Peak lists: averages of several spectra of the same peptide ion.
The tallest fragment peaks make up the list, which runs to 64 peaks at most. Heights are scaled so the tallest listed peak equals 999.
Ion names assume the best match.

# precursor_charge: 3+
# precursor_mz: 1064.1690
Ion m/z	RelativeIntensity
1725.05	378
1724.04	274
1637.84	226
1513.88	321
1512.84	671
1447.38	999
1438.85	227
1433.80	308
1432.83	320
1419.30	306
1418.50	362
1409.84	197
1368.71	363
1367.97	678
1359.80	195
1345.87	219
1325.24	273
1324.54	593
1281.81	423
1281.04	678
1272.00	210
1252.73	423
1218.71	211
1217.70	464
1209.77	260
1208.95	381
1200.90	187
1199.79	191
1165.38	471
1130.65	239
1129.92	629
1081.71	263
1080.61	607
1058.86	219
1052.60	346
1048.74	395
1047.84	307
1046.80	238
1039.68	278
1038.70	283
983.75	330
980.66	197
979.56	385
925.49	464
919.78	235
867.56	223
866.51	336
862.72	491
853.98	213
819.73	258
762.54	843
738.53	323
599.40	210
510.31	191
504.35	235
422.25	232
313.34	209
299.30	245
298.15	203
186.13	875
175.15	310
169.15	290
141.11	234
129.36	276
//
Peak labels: 169.15 b(2)-NH3 | 175.15 y(1) | 186.13 b(2) | 299.30 b(3) | 504.35 y(4) | 738.53 y(6) | 862.72 y(15)++ | 866.51 y(7) | 867.56 y(7) isotope | 979.56 y(8) | 980.66 y(8) isotope | 983.75 y(17)++ | 1080.61 y(9) | 1081.71 y(9) isotope | 1129.92 y(19)++ | 1165.38 y(20)++ | 1199.79 y(21)-H2O++ or y(10)-H2O | 1208.95 y(21)++ | 1217.70 y(10) | 1218.71 y(10) isotope | 1281.04 y(23)++ | 1324.54 y(24)++ | 1345.87 y(11) | 1367.97 y(25)++ | 1418.50 y(26)++ | 1432.83 y(12) | 1433.80 y(12) isotope | 1724.04 y(15)
Possible sequences:
#1 ANLGTSSGSSAYEEISGFSQHTLQSFTVER, high
Mods: none
Calculated monoisotopic mass: 3189.4851 Da
Matched intensity: 49%
Backbone bonds with an ion: 20 of 29
Order not fixed by the main ion series: A1-N2, G8-S9, Y12-E13, E14-I15, S16-F18, S25-F26, T27-E29

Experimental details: The sample under study is from Zea mays. Precursors were fragmented using HCD. Low-resolution MS/MS; allow 0.5 m/z on fragment masses.